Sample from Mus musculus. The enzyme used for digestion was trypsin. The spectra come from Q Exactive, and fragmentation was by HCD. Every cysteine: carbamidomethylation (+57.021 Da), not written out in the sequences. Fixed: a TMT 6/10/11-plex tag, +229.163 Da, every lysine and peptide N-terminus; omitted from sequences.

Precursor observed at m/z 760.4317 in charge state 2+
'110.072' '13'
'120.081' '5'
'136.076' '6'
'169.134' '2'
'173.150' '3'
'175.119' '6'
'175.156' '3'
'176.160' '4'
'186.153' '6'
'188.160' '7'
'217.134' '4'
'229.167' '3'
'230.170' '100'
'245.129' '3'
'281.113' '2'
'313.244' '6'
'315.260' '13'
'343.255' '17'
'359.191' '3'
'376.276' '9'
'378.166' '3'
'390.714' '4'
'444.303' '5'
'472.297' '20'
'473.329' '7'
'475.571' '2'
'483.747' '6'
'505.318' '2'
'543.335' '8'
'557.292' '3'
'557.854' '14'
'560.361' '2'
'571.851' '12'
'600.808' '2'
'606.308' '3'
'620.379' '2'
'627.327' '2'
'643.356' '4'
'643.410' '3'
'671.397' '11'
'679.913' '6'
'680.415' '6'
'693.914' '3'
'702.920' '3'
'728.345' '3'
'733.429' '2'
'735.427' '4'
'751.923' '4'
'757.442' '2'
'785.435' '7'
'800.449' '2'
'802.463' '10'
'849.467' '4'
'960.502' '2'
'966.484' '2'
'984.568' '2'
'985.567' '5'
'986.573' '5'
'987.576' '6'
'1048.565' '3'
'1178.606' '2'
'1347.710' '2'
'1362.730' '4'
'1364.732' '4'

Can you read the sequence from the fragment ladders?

Precursor m/z 760.4317 at 2+ works out to 1518.849 Da neutral mass.

y-ion series, C-terminus onward, starting at 19.018 (water plus a proton):
y2 281.113: +262.095 = possibly D + F, or M + M (order not shown)
y3 378.166: +97.053 = P
y4 735.427: +357.261 = K(+229.16)
y5 849.467: +114.040 = N
y7 1048.565: +199.098 = possibly A + Q (order not shown)
Delta (MH+ - last y): 471.29 = possibly E + L/I, after taking off the terminal +229.16 (order not shown)

b ladder (N-terminus first), start = proton (1.007):
b1 343.255: +342.248 = L/I with the terminal +229.16
b2 472.297: +129.042 = E
b3 543.335: +71.038 = A
b4 671.397: +128.062 = Q
b5 785.435: +114.038 = N

Result: LEAQNKP[262.095], incomplete where a mass is shown. L is written for L/I.

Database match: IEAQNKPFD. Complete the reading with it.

262.095 = FD (calculated 262.095)
Whole peptide: calculated 1518.845 Da, measured 1518.849.

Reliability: 0.99
What each peak is: 281.113 is y2 +FD, 378.166 is y3 +P, 735.427 is y4 +K, 849.467 is y5 +N, 1048.565 is y7 +AQ, 343.255 is b1 +I, 472.297 is b2 +E, 543.335 is b3 +A, 671.397 is b4 +Q, 785.435 is b5 +N, 571.851 is b6(2+) +K, 620.379 is b7(2+) +P, 693.914 is b8(2+) +F, 960.502 is y6-NH3, 315.260 is a1, 444.303 is a2, 757.442 is a5, 751.923 is prec-NH3(2+), 120.081 is immonium F, 230.170 is whole tag